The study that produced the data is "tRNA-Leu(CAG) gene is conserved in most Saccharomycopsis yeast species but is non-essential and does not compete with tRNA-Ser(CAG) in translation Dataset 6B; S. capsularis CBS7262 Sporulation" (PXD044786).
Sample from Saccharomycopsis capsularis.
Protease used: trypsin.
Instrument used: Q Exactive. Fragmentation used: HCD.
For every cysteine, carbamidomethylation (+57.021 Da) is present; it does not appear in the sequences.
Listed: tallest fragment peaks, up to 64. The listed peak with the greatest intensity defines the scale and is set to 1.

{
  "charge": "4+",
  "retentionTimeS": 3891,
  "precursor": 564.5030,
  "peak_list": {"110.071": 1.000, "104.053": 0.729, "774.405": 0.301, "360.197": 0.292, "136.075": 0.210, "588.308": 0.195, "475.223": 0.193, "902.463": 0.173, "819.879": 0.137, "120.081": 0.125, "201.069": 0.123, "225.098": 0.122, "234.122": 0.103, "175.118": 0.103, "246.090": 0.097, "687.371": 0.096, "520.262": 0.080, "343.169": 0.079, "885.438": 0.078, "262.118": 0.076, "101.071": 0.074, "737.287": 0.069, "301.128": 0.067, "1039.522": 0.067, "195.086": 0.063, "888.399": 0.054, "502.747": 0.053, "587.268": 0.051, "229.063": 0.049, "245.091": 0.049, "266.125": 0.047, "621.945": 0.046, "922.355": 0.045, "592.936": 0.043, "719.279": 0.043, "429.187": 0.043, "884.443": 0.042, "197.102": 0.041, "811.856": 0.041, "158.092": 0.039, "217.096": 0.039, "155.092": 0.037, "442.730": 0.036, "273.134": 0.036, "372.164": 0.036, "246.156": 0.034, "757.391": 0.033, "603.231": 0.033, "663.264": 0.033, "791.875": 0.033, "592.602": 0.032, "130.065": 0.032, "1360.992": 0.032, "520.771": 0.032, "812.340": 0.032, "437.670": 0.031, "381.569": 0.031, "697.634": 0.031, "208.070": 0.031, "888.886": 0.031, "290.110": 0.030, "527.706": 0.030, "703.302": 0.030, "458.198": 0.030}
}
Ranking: no peptide assigned